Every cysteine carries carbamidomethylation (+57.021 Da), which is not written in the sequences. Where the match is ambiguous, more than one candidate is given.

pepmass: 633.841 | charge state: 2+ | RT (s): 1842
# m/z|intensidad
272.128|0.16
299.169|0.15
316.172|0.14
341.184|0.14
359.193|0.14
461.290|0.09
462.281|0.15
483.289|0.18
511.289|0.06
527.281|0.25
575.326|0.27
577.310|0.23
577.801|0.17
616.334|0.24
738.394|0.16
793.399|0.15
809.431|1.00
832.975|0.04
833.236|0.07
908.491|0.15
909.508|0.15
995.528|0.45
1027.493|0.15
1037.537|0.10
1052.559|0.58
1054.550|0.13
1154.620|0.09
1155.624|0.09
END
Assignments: y3 +WKK at 461.290; y4 +N at 575.326; y5 +Y at 738.394; y6 +A at 809.431; y7 +V at 908.491; y8 +S at 995.528; y9 +G at 1052.559; y10++ +T at 577.310; b4 at 359.193; b4-H2O at 341.184; b6-H2O at 511.289
Sequence: LTGSVAYNWKK [fairly confident, 90%]
Bonds covered: 8 of 10; Neutral mass: 1265.667 Da

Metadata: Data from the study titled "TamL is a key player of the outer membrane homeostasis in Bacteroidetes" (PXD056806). Sample origin: Flavobacterium johnsoniae. Sample conditions: medium: CYE medium. Protease used: trypsin. Spectrometer: timsTOF Pro.